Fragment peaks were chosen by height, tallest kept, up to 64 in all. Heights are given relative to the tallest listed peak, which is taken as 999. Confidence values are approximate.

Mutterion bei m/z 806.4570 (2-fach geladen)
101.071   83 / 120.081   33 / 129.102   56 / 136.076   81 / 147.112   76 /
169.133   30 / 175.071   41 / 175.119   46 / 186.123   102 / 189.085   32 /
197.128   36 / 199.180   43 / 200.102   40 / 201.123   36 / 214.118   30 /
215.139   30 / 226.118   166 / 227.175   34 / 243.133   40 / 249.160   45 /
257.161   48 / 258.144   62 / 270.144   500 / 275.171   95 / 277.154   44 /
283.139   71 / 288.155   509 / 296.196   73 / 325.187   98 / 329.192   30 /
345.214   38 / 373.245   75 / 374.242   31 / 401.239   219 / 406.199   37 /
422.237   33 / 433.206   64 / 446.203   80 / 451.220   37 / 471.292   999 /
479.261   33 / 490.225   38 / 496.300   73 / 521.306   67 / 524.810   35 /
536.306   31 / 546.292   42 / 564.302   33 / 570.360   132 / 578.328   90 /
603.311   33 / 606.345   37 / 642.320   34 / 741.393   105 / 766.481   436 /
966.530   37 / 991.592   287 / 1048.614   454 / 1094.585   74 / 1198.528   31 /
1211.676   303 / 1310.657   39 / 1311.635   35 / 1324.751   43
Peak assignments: 147.112 is y1; 275.171 is y2; 374.242 is y3; 471.292 is y4; 570.360 is y5; 766.481 is y7; 991.592 is y9; 496.300 is y9²⁺; 1048.614 is y10; 524.810 is y10²⁺; 1211.676 is y11; 606.345 is y11²⁺; 1324.751 is y12; 175.071 is b2; 288.155 is b3; 401.239 is b4; 564.302 is b5; 129.102 is y1-H2O; 257.161 is y2-H2O; 258.144 is y2-NH3; 270.144 is b3-H2O; 546.292 is b5-H2O; 603.311 is b6-H2O; 373.245 is a4; 536.306 is a5; 169.133 is internal PV-CO; 197.128 is internal PV; 199.180 is internal II-CO; 201.123 is internal SI; 226.118 is internal PQ; 227.175 is internal II; 249.160 is internal IY-CO; 277.154 is internal IY; 283.139 is internal GPQ; 296.196 is internal PVV; 325.187 is internal QPV; 422.237 is internal PQPV; 446.203 is internal YGPQ; 521.306 is internal PQPVV; 101.071 is Imm-Q; 136.076 is Imm-Y
ID: SSIIYGPQPVVPVQK
Match probability: 99%
Mods: none | Molecular formula: C75H122N18O21 | Monoisotopic mass: 1610.9032 Da | Precursor error: -2.3 ppm | Intensity explained: 84% | Bonds covered: 11 of 14 | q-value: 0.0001 | Precursor neutral mass: 1610.899 Da | Order not shown by the fragments: P7-Q8, P9-V10

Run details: Biological source: Marchantia polymorpha. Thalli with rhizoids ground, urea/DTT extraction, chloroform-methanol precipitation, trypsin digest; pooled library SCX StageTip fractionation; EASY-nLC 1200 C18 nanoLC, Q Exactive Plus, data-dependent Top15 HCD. Conditions of this sample: run type: fraction series; material: thallus with rhizoids; pooled conditions: Tak-1, Tak-2, Mpfer-1, Mpmri-1; extract: strong cation exchange fractionation; fraction: SCX fraction 5. The digest was prepared with trypsin. Acquisition details: instrument Q Exactive Plus, fragmentation HCD.